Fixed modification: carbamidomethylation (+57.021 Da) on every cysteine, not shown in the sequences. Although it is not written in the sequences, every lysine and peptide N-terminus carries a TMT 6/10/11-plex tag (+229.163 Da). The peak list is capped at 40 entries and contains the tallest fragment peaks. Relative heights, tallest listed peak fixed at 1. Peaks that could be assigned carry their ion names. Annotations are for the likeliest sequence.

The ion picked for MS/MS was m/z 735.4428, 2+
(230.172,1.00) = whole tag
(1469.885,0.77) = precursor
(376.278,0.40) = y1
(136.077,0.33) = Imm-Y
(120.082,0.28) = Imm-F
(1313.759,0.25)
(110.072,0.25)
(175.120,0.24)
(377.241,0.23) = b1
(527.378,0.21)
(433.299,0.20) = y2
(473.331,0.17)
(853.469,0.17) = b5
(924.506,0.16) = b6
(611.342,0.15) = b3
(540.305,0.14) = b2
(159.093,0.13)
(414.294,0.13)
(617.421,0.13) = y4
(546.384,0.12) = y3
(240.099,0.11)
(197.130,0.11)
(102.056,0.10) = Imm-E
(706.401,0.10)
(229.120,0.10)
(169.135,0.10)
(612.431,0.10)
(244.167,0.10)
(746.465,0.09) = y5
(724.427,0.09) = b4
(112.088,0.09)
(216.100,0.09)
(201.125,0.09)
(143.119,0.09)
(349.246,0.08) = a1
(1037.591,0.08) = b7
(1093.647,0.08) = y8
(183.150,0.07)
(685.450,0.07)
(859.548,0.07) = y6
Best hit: FYALEAIGK
Estimated confidence: 99%
Modified residues: only the fixed ones
Monoisotopic mass: 1468.8695 Da
Organism: Cupriavidus necator
Precursor neutral mass: 1468.871 Da
Cleavage: one end was not made by the enzyme

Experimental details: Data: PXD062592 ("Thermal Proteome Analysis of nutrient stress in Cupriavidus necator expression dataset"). The sample was taken from Cupriavidus necator H16. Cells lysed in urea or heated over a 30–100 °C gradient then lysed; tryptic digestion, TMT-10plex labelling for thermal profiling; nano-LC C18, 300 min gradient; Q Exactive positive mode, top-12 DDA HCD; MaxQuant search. Recorded for this sample: strain: H16; material: cells. The digesting enzyme was trypsin. The instrument was Q Exactive. Multiply charged fragments may be listed at their singly charged m/z, since the data were charge-deconvoluted.